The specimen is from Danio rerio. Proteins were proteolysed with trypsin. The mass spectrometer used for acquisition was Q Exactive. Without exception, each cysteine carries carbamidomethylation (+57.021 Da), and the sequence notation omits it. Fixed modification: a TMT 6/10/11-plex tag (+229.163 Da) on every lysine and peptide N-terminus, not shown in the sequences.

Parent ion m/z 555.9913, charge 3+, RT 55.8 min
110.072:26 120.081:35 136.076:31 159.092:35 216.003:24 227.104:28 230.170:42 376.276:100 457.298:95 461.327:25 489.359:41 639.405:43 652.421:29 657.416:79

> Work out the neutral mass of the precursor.
1664.952 Da, calculated as (m/z − 1.00728) × 3.

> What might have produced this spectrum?
AGVVTMPEYLK
ID confidence: secure, 99%

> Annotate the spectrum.
376.276 y1 +K; 489.359 y2 +L; 652.421 y3 +Y; 457.298 b3 +AGV; 657.416 b5 +VT; 639.405 b5-H2O; 227.104 internal-PE; 136.076 imm Y; 230.170 whole tag